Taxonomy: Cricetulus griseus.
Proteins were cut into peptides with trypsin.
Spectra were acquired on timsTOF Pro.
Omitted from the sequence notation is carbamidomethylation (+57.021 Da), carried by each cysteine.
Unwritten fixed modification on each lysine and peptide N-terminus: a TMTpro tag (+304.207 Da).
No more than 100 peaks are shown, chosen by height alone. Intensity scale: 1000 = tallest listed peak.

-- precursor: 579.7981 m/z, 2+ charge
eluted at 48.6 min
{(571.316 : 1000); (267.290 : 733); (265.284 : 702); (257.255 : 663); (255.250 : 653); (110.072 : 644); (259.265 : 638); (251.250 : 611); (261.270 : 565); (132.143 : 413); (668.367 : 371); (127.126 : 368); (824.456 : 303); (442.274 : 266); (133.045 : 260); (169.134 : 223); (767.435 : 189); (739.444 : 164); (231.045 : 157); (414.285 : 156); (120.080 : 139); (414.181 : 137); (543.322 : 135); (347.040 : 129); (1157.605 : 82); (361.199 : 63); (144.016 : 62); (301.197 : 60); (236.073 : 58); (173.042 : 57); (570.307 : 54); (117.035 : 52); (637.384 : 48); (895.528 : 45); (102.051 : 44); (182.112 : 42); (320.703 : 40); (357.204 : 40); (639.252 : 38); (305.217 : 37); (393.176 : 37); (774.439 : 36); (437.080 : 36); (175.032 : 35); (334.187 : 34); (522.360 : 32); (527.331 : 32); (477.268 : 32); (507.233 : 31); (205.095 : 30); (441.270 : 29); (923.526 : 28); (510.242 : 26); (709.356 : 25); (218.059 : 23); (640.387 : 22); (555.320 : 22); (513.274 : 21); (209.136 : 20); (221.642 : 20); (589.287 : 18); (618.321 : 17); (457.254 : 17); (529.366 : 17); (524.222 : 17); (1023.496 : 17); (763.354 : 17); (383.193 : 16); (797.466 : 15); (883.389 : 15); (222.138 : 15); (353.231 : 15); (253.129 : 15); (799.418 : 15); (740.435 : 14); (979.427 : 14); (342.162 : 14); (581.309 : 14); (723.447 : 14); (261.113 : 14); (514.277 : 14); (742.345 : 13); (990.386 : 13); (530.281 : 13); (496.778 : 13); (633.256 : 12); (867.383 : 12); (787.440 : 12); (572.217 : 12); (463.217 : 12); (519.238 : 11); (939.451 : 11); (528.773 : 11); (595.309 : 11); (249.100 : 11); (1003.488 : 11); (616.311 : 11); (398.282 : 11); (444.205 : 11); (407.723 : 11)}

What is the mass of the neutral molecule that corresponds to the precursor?
Using (m/z − 1.00728) × 2, the mass is 1157.582 Da.

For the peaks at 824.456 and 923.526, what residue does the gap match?
Gap of 99.070 observed, consistent with residue mass 99.068 for valine (V).

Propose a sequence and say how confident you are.
HEPVGVCG
Conf.: 0.95

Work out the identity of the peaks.
b2 at 571.316; immonium H at 110.072; tag reporter at 132.143; b3 at 668.367; tag reporter at 127.126; b5 at 824.456; b1 at 442.274; b4 at 767.435; a4 at 739.444; a2 at 543.322; y2 at 236.073; a6 at 895.528; b6 at 923.526; y2-18 at 218.059; internal-EPVG at 383.193